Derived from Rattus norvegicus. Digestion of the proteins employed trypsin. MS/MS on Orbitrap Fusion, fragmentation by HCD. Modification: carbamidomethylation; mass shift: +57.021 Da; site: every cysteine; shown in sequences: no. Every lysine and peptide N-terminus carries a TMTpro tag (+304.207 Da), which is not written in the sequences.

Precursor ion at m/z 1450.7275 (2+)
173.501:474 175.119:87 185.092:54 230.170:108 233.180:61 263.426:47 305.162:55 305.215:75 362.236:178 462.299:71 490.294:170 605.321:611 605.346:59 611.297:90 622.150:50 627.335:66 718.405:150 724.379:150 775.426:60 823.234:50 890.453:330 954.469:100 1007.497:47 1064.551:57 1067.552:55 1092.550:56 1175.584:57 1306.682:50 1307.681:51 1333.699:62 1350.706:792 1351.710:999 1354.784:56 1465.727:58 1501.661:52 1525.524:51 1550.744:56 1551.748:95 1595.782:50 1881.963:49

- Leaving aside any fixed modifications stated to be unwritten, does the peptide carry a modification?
  No modifications to list.

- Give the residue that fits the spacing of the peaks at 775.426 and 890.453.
  The spacing of 115.027 matches aspartate (D), whose residue mass is 115.027.

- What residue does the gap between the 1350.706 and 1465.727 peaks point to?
  The gap is 115.021, which matches aspartate (D), residue mass 115.027.

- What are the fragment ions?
  1351.710 (y12 13C); 1350.706 (y12); 605.321 (b3); 890.453 (b6); 362.236 (b1); 490.294 (b2); 718.405 (b4); 724.379 (y6); 954.469 (y8); 1551.748 (b12 13C); 611.297 (y5); 175.119 (y1); 305.215 (intact tag); 462.299 (a2); 627.335 (int(PSVITE)); 775.426 (b5); 1465.727 (y13); 1175.584 (b9-H2O); 1064.551 (a8); 1092.550 (b8); 1550.744 (b12); 1067.552 (y9); 305.162 (y2-NH3); 185.092 (int(PS)); 1307.681 (b10 13C); 1306.682 (b10)

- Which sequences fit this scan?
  {"GQDLGDTTTLEDPSVITEIMSAFR": "high"}